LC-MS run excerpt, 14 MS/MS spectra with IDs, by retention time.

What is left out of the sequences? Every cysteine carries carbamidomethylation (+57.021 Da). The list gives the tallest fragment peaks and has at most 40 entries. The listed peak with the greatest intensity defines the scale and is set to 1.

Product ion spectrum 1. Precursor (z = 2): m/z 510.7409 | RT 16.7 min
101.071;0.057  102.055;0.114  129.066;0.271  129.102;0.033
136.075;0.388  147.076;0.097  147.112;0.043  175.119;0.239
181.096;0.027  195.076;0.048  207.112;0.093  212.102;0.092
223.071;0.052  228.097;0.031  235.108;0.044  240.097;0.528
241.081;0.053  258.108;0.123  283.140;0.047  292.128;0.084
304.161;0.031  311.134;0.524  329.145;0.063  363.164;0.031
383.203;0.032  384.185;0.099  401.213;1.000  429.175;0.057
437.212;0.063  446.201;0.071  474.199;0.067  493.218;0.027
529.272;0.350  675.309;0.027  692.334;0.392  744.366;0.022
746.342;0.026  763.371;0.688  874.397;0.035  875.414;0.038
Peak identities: y1 +R = 175.119, y2 +E = 304.161, y3 +P = 401.213, y4 +Q = 529.272, y5 +Y = 692.334, y6 +A = 763.371, b2 +EQ = 258.108, b3 +A = 329.145, y3-H2O = 383.203, y3-NH3 = 384.185, y5-NH3 = 675.309, y6-NH3 = 746.342, y7-NH3 = 874.397, y7-H2O^2+ = 437.212, b2-H2O = 240.097, b2-NH3 = 241.081, b3-H2O = 311.134, b4-H2O = 474.199, a1 = 102.055, int AY-CO = 207.112, int AY = 235.108, int YQ = 292.128, int QAY = 363.164, imm(Q) = 101.071, imm(Y) = 136.075
Possible sequences:
1) EQAYQPER [secure, 99%]
Formula: C43H65N13O16; Measured neutral mass: 1019.467 Da

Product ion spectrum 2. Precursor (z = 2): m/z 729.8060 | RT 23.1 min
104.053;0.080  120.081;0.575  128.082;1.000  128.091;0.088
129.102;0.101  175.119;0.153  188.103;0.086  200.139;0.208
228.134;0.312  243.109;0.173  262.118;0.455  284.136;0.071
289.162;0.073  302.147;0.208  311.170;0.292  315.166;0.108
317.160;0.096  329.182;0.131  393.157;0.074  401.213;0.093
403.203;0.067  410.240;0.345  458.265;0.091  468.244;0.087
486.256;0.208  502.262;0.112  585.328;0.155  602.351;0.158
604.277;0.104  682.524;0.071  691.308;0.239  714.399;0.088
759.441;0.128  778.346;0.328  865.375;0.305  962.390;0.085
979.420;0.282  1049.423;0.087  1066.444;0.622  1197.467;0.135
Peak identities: y1 +R = 175.119, y3 +GG = 289.162, y4 +N = 403.203, y6 +SN = 604.277, y7 +S = 691.308, y8 +S = 778.346, y9 +S = 865.375, y10 +N = 979.420, y11 +S = 1066.444, b3 +GGF = 262.118, b4 +M = 393.157, y10-NH3 = 962.390, y11-NH3 = 1049.423, imm(M) = 104.053, imm(F) = 120.081
Possible sequences:
1) GGFMSNSSSSNNGGR [secure, 99%]
Formula: C55H87N21O24S; Measured neutral mass: 1457.597 Da

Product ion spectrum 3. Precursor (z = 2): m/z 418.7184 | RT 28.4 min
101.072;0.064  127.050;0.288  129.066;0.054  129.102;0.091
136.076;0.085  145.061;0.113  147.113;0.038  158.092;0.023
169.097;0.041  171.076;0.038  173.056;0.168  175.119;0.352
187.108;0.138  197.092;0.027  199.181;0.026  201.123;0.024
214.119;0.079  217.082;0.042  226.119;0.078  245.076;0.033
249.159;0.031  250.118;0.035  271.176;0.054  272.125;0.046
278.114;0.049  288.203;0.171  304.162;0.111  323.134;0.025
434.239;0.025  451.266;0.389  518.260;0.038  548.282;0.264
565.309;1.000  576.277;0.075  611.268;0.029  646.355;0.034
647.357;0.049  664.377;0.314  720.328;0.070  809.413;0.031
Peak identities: y1 +R = 175.119, y2 +I = 288.203, y3 +Y = 451.266, y4 +N = 565.309, y5 +V = 664.377, b2 +GD = 173.056, b3 +V = 272.125, y1-NH3 = 158.092, y2-NH3 = 271.176, y3-NH3 = 434.239, y4-NH3 = 548.282, y5-NH3 = 647.357, a2 = 145.061, int VN = 214.119, int NY-CO = 250.118, int NY = 278.114, imm(Y) = 136.076
Possible sequences:
1) GDVNYIR [secure, 99%]
Formula: C36H57N11O12; Measured neutral mass: 835.422 Da

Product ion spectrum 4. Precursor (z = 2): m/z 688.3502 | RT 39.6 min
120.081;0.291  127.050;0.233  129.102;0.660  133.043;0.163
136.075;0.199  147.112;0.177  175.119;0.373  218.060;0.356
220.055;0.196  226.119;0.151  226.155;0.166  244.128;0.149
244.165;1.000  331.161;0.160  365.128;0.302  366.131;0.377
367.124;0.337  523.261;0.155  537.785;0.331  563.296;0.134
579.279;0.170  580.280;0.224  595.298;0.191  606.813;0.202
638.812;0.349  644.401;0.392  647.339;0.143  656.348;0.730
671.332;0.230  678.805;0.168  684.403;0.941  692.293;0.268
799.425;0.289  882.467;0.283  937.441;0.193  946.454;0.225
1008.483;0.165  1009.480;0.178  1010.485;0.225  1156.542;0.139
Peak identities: y1 +R = 175.119, y6 = 684.403, y7 +D = 799.425, y9^2+ +KM(+15.99) = 537.785, y10^2+ +D = 595.298, y11^2+ +S = 638.812, b6 = 692.293, y8-CH4SO = 882.467, y10-CH4SO^2+ = 563.296, y11-CH4SO^2+ = 606.813, p-CH4SO^2+ = 656.348, int SDK = 331.161
Possible sequences:
1) VSDKM(+15.99)DPAELVR [secure, 99%]
Formula: C57H98N16O21S; Measured neutral mass: 1374.686 Da

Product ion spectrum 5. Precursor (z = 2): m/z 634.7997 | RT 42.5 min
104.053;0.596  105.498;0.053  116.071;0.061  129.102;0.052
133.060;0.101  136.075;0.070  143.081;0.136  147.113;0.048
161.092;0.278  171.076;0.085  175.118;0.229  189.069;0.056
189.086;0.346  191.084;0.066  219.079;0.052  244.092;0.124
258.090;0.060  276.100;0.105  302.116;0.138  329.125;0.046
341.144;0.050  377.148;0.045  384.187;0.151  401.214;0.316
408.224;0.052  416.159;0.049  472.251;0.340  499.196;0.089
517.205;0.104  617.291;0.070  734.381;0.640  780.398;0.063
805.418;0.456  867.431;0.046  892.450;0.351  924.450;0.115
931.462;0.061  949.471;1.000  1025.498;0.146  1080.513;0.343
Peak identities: y1 +R = 175.118, y3 +PE = 401.214, y4 +A = 472.251, y6 +VY = 734.381, y7 +A = 805.418, y8 +S = 892.450, y9 +G = 949.471, y10 +M = 1080.513, b2 +TS = 189.086, b4 +MG = 377.148, y3-NH3 = 384.187, y9-H2O = 931.462, b2-H2O = 171.076, b3-H2O = 302.116, b6-H2O = 517.205, a2 = 161.092, int MG = 189.069, int SM-CO = 191.084, int SM = 219.079, int SMG-H2O = 258.090, int SMG = 276.100, imm(M) = 104.053, imm(Y) = 136.075
Possible sequences:
1) TSMGSAVYAPER [secure, 99%]
Formula: C53H85N15O19S; Measured neutral mass: 1267.585 Da

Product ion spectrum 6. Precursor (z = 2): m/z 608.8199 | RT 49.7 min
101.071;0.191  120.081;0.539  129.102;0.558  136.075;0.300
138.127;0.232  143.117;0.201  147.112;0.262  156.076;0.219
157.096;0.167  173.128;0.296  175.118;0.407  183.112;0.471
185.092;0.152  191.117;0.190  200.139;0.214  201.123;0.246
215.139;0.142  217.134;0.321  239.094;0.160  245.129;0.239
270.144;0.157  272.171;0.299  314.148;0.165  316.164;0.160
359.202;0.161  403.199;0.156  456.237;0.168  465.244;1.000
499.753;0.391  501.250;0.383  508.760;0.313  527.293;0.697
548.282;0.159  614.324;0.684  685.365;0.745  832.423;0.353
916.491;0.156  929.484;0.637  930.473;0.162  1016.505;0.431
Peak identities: y1 +R = 175.118, y5 = 527.293, y6 +S = 614.324, y7 +A = 685.365, y8 +F = 832.423, y9 +P = 929.484, y9^2+ = 465.244, y10 +S = 1016.505, y10^2+ = 508.760, b2 +VT = 201.123, y9-H2O^2+ = 456.237, y10-H2O^2+ = 499.753, b2-H2O = 183.112, b3-H2O = 270.144, a2 = 173.128, int SP-CO = 157.096, int SP = 185.092, int PF-CO = 217.134, int PF = 245.129, int PFA = 316.164, int SPFA = 403.199, imm(F) = 120.081
Possible sequences:
1) VTSPFASPSPAR [secure, 99%]
Formula: C54H85N15O17; Measured neutral mass: 1215.625 Da

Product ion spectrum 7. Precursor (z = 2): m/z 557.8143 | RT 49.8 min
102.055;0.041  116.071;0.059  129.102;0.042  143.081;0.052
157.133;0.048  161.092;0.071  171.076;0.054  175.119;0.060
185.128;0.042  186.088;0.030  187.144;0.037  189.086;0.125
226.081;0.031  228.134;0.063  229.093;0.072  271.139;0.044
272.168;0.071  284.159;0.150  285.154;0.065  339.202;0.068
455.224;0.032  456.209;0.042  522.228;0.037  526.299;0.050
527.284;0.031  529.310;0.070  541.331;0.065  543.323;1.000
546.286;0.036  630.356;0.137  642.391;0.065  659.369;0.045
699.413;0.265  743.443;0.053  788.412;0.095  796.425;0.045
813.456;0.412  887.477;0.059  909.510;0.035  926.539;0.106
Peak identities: y1 +R = 175.119, y5 = 543.323, y5^2+ = 272.168, y6 +V = 642.391, y7 +G = 699.413, y8 +N = 813.456, y9 +L = 926.539, b2 +ST = 189.086, y5-NH3 = 526.299, y8-NH3 = 796.425, y9-NH3 = 909.510, b2-H2O = 171.076, b3-H2O = 284.159, b5-H2O = 455.224, b5-NH3 = 456.209, a2 = 161.092, int IA-CO = 157.133, int IA = 185.128, int LN = 228.134, int NGV = 271.139, int LNG = 285.154
Possible sequences:
1) STLNGVPIASR [secure, 99%]
Formula: C47H83N15O16; Measured neutral mass: 1113.614 Da

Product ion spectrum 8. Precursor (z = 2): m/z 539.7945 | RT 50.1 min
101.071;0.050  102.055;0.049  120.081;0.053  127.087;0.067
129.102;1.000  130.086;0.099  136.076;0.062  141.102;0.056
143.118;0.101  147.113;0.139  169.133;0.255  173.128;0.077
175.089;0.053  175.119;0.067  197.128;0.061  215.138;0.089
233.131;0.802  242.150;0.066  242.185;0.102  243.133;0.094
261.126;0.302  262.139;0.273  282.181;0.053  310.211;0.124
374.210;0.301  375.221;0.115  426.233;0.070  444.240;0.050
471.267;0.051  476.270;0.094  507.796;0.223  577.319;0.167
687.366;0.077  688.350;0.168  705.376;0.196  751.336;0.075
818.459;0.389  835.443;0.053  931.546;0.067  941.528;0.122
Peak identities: y2 +KD = 262.139, y3 +L = 375.221, y4 +T = 476.270, y5 +T = 577.319, y6 +Q = 705.376, y7 +I = 818.459, y8 +L = 931.546, b2 +M(+15.99)L = 261.126, b3 +I = 374.210, y6-H2O = 687.366, y6-NH3 = 688.350, b2-CH4SO = 197.128, b3-CH4SO = 310.211, a2 = 233.131, p-CH4SO^2+ = 507.796, int TL = 215.138, int IQ = 242.150, int LK = 242.185, imm(Q) = 101.071
Possible sequences:
1) M(+15.99)LIQTTLKD [secure, 99%]
Formula: C46H83N11O16S; Measured neutral mass: 1077.574 Da

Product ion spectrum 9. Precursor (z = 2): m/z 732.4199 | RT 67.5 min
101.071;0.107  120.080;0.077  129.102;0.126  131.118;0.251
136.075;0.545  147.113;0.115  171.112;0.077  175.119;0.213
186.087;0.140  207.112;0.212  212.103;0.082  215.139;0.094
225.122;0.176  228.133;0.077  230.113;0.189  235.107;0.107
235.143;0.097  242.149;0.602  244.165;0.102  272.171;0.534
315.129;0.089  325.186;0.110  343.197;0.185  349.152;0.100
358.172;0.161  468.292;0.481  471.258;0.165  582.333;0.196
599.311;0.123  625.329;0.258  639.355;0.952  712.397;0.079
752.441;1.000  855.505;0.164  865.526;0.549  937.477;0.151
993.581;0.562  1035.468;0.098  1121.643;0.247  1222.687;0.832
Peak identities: y1 +R = 175.119, y2 +P = 272.171, y4 +PV = 468.292, y5 +N = 582.333, y6 +G = 639.355, y7 +L = 752.441, y8 +I = 865.526, y9 +Q = 993.581, y10 +Q = 1121.643, y11 +T = 1222.687, b2 +LQ = 242.149, b3 +T = 343.197, b4 +Q = 471.258, b5 +Q = 599.311, b6 +I = 712.397, b2-NH3 = 225.122, b3-H2O = 325.186, int LG = 171.112, int NP = 212.103, int QT = 230.113, int QTQ = 358.172, imm(Q) = 101.071
Possible sequences:
1) LQTQQILGNPVPR [secure, 99%]
Formula: C64H110N20O19; Measured neutral mass: 1462.825 Da

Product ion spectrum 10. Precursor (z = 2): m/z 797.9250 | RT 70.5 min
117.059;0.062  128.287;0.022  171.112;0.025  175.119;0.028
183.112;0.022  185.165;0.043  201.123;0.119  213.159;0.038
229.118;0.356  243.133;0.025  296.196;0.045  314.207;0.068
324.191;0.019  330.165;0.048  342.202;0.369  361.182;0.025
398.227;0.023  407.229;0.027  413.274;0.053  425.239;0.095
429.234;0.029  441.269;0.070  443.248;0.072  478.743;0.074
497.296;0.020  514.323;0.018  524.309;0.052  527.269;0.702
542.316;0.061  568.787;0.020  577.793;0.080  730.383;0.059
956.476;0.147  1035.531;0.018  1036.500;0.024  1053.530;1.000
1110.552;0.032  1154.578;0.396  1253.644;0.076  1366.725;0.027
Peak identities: y1 +R = 175.119, y3 +GE = 361.182, y7 = 730.383, y9 +PE = 956.476, y9^2+ = 478.743, y10 +P = 1053.530, y10^2+ = 527.269, y11 +T = 1154.578, y11^2+ = 577.793, y12 +V = 1253.644, y13 +L = 1366.725, b2 +VE = 229.118, b3 +L = 342.202, b4 +V = 441.269, b5 +T = 542.316, y10-NH3 = 1036.500, y11-H2O^2+ = 568.787, b3-H2O = 324.191, b5-H2O = 524.309, a2 = 201.123, a3 = 314.207, a4 = 413.274, a5 = 514.323, int IG = 171.112, int LV-CO = 185.165, int LV = 213.159, int EL = 243.133, int ELVT = 443.248
Possible sequences:
1) VELVTPPEGAQIGER [secure, 99%]
Formula: C69H115N19O24; Measured neutral mass: 1593.835 Da

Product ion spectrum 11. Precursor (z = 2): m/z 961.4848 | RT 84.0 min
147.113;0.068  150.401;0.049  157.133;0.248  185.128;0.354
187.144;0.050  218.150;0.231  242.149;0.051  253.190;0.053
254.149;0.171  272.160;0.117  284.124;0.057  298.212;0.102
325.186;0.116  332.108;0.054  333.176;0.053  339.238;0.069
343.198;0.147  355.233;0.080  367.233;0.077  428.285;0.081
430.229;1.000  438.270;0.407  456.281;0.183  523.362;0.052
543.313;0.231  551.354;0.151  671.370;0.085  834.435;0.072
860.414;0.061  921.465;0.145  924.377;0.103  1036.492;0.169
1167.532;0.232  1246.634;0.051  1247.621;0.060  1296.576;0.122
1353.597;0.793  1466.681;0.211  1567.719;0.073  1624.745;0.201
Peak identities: y1 +K = 147.113, y2 +A = 218.150, y3 +D = 333.176, y4 +P = 430.229, y5 +L = 543.313, y6 +Q = 671.370, y7 +Y = 834.435, y8 +S = 921.465, y9 +D = 1036.492, y10 +M = 1167.532, y11 +E = 1296.576, y12 +G = 1353.597, y13 +I = 1466.681, y14 +T = 1567.719, y15 +G = 1624.745, b2 +AI = 185.128, b3 +I = 298.212, b4 +G = 355.233, b5 +T = 456.281, y16-H2O^2+ = 860.414, b5-H2O = 438.270, b6-H2O = 551.354, a2 = 157.133, a5 = 428.285, int QL = 242.149, int IGT-H2O = 254.149, int IGT = 272.160, int PDA = 284.124
Possible sequences:
1) AIIGTIGEMDSYQLPDAK [secure, 99%]
Formula: C84H136N20O29S; Measured neutral mass: 1920.955 Da

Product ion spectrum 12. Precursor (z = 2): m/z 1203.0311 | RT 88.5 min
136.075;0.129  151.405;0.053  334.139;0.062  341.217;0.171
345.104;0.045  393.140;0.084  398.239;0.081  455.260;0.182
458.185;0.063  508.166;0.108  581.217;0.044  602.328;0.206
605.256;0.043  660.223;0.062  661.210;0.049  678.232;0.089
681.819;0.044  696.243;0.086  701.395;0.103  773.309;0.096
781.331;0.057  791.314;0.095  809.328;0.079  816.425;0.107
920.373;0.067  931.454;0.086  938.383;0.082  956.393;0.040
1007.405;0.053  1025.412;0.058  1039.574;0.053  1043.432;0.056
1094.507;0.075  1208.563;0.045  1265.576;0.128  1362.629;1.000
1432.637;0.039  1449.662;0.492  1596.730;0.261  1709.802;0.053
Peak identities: y3 +PPK = 341.217, y4 +G = 398.239, y5 +G = 455.260, y6 +F = 602.328, y7 +V = 701.395, y8 +D = 816.425, y9 +D = 931.454, y10 +Y = 1094.507, y11 +N = 1208.563, y12 +G = 1265.576, y13 +P = 1362.629, y13^2+ = 681.819, y14 +S = 1449.662, y15 +F = 1596.730, y16 +L = 1709.802, b6 = 581.217, b7 +D = 696.243, b8 +L = 809.328, b9 +F = 956.393, b10 +S = 1043.432, y14-NH3 = 1432.637, b3-H2O = 334.139, b7-H2O = 678.232, b8-H2O = 791.314, b9-H2O = 938.383, b10-H2O = 1025.412, a8 = 781.331, int GGDD = 345.104, int NYD = 393.140, int NYDD = 508.166, imm(Y) = 136.075
Possible sequences:
1) STYGGDDLFSPGNYDDVFGGPPK [secure, 99%]
Formula: C108H149N25O38; Measured neutral mass: 2404.048 Da

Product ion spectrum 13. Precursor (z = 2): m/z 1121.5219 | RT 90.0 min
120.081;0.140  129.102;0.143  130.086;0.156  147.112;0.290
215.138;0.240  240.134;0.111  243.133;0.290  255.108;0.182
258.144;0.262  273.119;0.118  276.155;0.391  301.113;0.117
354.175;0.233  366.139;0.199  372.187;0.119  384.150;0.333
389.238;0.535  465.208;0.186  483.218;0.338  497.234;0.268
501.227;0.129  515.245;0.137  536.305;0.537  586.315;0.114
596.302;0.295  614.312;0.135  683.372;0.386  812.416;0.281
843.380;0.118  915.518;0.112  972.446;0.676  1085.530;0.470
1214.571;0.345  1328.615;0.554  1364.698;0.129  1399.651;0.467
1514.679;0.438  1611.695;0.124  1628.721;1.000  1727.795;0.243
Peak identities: y1 +K = 147.112, y2 +E = 276.155, y3 +L = 389.238, y4 +F = 536.305, y5 +F = 683.372, y6 +E = 812.416, y7 +C = 972.446, y8 +L = 1085.530, y9 +E = 1214.571, y10 +N = 1328.615, y11 +A = 1399.651, y12 +D = 1514.679, y13 +N = 1628.721, y14 +V = 1727.795, b2 +IE = 243.133, b6 = 515.245, b7 +V = 614.312, b9 +ND = 843.380, y1-H2O = 129.102, y1-NH3 = 130.086, y2-H2O = 258.144, y13-NH3 = 1611.695, b6-H2O = 497.234, b7-H2O = 596.302, a2 = 215.138, a7 = 586.315, int GGGT = 273.119, int NDA = 301.113, int GTVN = 372.187, imm(F) = 120.081
Possible sequences:
1) IEGGGTVNDANELCEFFLEK [secure, 99%]
Formula: C97H148N24O35S; Measured neutral mass: 2241.029 Da

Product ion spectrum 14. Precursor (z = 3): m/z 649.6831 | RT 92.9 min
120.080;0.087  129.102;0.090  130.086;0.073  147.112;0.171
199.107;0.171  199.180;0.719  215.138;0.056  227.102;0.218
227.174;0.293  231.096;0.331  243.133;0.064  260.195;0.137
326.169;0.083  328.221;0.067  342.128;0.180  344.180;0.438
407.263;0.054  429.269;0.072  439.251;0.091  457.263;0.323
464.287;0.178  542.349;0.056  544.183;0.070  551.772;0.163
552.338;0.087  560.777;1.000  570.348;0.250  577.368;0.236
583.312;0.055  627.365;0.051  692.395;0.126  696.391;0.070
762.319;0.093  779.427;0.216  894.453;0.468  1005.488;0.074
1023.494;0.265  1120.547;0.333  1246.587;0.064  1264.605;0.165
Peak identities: y1 +K = 147.112, y2 +L = 260.195, y3 +F = 407.263, y4 +G = 464.287, y5 +L = 577.368, y6 +D = 692.395, y7 +S = 779.427, y8 +D = 894.453, y9 +E = 1023.494, y10 +P = 1120.547, y10^2+ = 560.777, y12 +GS = 1264.605, b2 +LI = 227.174, b3 +T = 328.221, b4 +E = 457.263, b5 +L = 570.348, y1-H2O = 129.102, y1-NH3 = 130.086, y9-H2O = 1005.488, y10-H2O^2+ = 551.772, y12-H2O = 1246.587, b4-H2O = 439.251, b5-H2O = 552.338, a2 = 199.180, a4 = 429.269, a5 = 542.349, int PE-CO = 199.107, int IT = 215.138, int PE = 227.102, int TE = 231.096, int EL = 243.133, int ITE-H2O = 326.169, int PED = 342.128, int ITE = 344.180, int PEDSD = 544.183, imm(F) = 120.080
Possible sequences:
1) LITELIGSPEDSDLGFLK [secure, 99%]
Formula: C88H143N19O30; Measured neutral mass: 1946.027 Da

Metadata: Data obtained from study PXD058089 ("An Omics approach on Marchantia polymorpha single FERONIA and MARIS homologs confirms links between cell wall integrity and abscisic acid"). The biological source of the sample is Marchantia polymorpha. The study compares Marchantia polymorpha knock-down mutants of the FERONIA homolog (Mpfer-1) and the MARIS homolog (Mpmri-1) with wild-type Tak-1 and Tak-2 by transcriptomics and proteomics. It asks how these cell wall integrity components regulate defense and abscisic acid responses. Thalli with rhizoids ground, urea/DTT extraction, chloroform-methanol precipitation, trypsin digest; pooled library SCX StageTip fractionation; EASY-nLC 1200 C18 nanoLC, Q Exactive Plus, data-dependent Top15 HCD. Sample details: run type: fraction series; material: thallus with rhizoids; pooled conditions: Tak-1, Tak-2, Mpfer-1, Mpmri-1; extract: strong cation exchange fractionation; fraction: SCX fraction 5. The enzyme used for digestion was trypsin. The instrument was Q Exactive Plus, and the fragmentation method was HCD.